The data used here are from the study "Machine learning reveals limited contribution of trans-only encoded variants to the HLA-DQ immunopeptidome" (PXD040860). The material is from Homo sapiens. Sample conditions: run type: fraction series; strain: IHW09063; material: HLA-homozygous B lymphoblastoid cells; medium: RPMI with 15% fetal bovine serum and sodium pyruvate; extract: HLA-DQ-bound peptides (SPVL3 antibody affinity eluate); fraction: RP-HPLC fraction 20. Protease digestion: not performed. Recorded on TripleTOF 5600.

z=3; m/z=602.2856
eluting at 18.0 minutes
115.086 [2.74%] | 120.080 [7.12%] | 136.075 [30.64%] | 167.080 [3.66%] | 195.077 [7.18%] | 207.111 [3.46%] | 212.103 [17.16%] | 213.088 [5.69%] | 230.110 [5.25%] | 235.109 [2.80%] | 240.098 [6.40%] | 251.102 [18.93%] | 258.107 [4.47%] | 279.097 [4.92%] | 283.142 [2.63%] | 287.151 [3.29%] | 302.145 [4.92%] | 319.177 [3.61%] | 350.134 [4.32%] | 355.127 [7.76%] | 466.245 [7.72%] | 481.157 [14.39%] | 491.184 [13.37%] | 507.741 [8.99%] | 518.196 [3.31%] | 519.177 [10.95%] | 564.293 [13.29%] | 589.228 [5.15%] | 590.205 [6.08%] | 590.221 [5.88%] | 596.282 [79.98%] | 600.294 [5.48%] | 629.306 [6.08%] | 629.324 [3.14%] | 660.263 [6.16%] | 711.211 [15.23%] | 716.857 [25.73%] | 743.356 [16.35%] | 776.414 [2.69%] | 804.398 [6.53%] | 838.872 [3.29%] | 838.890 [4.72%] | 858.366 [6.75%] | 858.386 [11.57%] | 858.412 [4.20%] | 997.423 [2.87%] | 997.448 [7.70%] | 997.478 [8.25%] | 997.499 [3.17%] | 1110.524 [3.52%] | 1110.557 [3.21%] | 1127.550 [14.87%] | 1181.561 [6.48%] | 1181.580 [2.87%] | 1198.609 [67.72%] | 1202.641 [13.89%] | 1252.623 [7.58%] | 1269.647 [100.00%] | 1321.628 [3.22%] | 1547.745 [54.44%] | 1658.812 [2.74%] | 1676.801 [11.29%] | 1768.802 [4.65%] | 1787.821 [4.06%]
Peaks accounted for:
120.080,Imm-F
136.075,Imm-Y
207.111,internal YA-CO
230.110,a2
235.109,internal YA
240.098,b2-H2O
251.102,internal DY-CO
258.107,b2
279.097,internal DY
302.145,y3-NH3
319.177,y3
350.134,internal DYA
355.127,b3-H2O
466.245,y4
507.741,y8++
518.196,b4-H2O
519.177,b4-NH3
564.293,y9++
589.228,b5-H2O
590.205,b5-NH3
596.282,precursor-H2O+++
629.306,y5
660.263,b6-H2O
716.857,y12++
743.356,y6
838.890,y14++
858.366,y7
997.448,y8-NH3
1110.524,y9-NH3
1127.550,y9
1181.561,y10-NH3
1198.609,y10
1252.623,y11-NH3
1269.647,y11
1321.628,b11-H2O
1547.745,y13
1658.812,y14-H2O
1676.801,y14
First choice: QEDYAAIRDNYFRSG [confident, 99%]
Modifications: none
Formula: C78H113N23O27
Mass error: +9.6 ppm
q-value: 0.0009
Observed mass: 1803.835 Da